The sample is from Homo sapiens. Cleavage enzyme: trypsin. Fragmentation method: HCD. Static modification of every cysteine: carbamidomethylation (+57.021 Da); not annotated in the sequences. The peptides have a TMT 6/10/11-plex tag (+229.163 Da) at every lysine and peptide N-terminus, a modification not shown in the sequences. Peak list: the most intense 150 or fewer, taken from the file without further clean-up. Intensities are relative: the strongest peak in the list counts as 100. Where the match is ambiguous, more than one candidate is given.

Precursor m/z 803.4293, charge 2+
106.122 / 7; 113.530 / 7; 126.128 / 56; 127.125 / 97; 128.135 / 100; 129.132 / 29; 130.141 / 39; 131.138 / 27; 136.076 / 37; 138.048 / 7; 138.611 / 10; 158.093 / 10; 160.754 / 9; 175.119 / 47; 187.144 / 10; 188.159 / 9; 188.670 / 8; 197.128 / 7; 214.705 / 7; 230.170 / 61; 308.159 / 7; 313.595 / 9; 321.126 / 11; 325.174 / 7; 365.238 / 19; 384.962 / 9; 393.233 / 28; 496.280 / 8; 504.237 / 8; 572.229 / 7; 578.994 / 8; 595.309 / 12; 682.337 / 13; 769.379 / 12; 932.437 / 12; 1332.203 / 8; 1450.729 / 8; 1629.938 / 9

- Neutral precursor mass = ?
  Neutral mass: 1604.844 Da; formula: (m/z − 1.00728) × 2.

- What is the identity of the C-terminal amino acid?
  That is arginine (R).

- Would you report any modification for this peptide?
  Negative.

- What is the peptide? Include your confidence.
  YMASSYLTLTAR (prob. 0.99)

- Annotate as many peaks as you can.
  126.128 tag reporter, 127.125 tag reporter, 128.135 tag reporter, 129.132 tag reporter, 130.141 tag reporter, 131.138 tag reporter, 136.076 imm(Y), 158.093 y1-NH3, 175.119 y1, 230.170 whole tag, 365.238 a1, 393.233 b1, 496.280 a2, 595.309 b3, 682.337 b4, 769.379 b5, 932.437 b6